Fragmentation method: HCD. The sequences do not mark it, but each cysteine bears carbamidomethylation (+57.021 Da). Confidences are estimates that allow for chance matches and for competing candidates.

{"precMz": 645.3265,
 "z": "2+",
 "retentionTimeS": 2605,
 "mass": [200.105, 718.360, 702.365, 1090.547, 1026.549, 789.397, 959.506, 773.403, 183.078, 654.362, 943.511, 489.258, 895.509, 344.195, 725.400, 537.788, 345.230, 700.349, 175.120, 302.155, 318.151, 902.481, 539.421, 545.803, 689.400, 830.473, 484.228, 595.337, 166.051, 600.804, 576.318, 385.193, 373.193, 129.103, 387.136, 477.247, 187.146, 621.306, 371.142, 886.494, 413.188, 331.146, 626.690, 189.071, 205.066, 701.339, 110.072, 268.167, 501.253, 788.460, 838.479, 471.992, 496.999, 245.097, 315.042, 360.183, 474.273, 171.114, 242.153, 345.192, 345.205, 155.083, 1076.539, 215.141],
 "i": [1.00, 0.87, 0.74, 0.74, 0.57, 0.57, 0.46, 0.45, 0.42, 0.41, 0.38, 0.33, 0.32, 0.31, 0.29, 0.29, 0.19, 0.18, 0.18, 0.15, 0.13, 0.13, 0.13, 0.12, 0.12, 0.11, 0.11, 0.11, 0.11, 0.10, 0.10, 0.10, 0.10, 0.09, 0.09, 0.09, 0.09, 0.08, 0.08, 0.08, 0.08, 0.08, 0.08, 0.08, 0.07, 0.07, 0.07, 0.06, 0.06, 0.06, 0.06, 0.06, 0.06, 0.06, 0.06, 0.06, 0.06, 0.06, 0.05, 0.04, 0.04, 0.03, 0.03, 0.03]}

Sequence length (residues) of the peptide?
The peptide has 12 residues.

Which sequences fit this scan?
AQMGLAPM(ox)EGIR
P(correct): 0.99
Other possibilities: -

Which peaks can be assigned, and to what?
171.114 = int. GL, 175.120 = y1+, 183.078 = b2-NH3+, 189.071 = int. MG, 200.105 = b2+, 242.153 = int. GLA, 245.097 = int. PM(ox), 302.155 = int. MGL, 331.146 = b3+, 345.230 = y3+, 371.142 = b4-NH3+, 373.193 = int. MGLA, 474.273 = y4+, 484.228 = b5-NH3+, 501.253 = b5+, 600.804 = y11-H2O++, 621.306 = y5+, 654.362 = y6-CH4SO+, 700.349 = y6-H2O+, 701.339 = y6-NH3+, 718.360 = y6+, 725.400 = y7-CH4SO+, 789.397 = y7+, 838.479 = y8-CH4SO+, 895.509 = y9-CH4SO+, 902.481 = y8+, 959.506 = y9+, 1026.549 = y10-CH4SO+, 1090.547 = y10+